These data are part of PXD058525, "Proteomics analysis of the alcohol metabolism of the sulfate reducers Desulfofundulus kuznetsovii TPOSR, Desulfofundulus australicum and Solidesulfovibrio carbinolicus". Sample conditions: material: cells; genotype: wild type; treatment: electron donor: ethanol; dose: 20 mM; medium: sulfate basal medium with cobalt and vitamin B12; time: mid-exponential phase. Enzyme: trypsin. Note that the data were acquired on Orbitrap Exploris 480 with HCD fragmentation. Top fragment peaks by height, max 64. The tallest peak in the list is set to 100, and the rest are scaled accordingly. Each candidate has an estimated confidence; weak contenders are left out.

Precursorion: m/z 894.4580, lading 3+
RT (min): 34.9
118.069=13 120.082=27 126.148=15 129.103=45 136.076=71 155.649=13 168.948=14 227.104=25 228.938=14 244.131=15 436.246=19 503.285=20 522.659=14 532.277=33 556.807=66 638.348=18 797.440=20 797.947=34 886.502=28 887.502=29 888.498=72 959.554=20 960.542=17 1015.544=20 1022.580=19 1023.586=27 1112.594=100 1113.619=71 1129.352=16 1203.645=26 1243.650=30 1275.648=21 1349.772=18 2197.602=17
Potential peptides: {"LKGAAPEAMFVAGYYPEGALIADQAK": "60%"}
Explained peaks: [(532.277, "y5"), (886.502, "y9"), (1015.544, "y10"), (1112.594, "y11"), (556.807, "y11²⁺"), (1275.648, "y12"), (1243.650, "b13"), (129.103, "y1-H2O"), (120.082, "imm. F"), (136.076, "imm. Y"), (887.502, "y9+i")]